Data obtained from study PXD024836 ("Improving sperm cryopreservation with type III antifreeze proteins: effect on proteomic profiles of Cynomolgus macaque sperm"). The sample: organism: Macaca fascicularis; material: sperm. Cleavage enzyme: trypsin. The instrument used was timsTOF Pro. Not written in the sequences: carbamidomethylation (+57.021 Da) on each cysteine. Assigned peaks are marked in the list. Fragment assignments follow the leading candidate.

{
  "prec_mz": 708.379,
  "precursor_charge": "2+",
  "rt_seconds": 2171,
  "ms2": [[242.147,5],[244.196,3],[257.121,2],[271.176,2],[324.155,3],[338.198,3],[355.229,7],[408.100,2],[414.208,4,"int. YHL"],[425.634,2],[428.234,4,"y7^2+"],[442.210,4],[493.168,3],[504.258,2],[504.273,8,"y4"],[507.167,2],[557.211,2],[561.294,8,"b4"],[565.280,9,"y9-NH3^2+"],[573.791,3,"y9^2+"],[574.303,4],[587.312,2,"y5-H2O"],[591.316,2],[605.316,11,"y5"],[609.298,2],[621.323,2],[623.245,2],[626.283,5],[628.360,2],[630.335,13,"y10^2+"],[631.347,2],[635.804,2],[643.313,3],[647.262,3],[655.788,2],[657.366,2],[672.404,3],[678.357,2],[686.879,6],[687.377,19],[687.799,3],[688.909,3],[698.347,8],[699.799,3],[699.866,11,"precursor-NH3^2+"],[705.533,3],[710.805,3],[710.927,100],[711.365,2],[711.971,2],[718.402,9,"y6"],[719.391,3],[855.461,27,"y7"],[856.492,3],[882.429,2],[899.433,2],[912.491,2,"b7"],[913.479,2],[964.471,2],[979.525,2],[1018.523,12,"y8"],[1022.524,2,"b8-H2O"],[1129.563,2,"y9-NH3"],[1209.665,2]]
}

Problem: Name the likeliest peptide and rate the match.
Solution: (carb)-LIQYHLTQQTK, probable

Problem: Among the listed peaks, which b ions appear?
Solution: b4 and b7.

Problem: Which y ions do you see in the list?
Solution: y4, y5, y6, y7, y8, y9 and y10.

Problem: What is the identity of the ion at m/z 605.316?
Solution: The peak at m/z 605.316 belongs to y5, i.e. the last 5 residues (TQQTK), charge 1+.